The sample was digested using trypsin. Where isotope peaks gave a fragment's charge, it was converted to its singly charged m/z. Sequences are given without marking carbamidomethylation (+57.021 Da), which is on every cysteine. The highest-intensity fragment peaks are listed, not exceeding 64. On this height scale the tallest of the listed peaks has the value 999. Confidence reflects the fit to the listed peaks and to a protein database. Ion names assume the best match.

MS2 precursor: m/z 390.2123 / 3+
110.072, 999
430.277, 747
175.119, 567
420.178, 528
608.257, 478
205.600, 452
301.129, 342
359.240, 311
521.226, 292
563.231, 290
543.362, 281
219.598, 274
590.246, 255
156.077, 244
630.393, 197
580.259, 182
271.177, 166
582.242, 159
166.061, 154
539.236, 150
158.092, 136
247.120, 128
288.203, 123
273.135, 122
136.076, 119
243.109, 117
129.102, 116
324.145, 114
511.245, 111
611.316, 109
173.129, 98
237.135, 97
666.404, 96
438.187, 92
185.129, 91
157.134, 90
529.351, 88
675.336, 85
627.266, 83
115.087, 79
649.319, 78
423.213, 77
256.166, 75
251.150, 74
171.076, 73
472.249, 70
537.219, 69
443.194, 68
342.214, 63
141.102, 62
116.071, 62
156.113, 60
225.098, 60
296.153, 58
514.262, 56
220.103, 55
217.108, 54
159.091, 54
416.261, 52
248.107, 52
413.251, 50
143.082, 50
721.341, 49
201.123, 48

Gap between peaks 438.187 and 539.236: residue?
Difference 101.049, in line with threonine (T) (residue mass 101.048).

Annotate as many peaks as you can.
175.119: y1 +R; 288.203: y2 +L; 359.240: y3 +A; 430.277: y4 +A; 543.362: y5 +L; 630.393: y6 +S; 301.129: b2 +HY; 438.187: b3 +H; 219.598: b3(2+); 539.236: b4 +T; 158.092: y1-NH3; 271.177: y2-NH3; 342.214: y3-NH3; 413.251: y4-NH3; 420.178: b3-H2O; 521.226: b4-H2O; 608.257: b5-H2O; 721.341: b6-H2O; 273.135: a2; 511.245: a4; 115.087: int. AA-CO; 143.082: int. AA; 157.134: int. LA-CO; 173.129: int. SL-CO; 185.129: int. LA; 201.123: int. SL; 256.166: int. LAA; 110.072: immonium H; 136.076: immonium Y

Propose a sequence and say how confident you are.
HYHTSLAALR [confident]

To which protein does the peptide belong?
Nucleoporin NUP188 (LOC118272324, A0A9R0EM54, Spodoptera frugiperda), residues 1312 to 1321 (shared; other genes: 2).

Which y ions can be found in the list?
y1, y2, y3, y4, y5 and y6.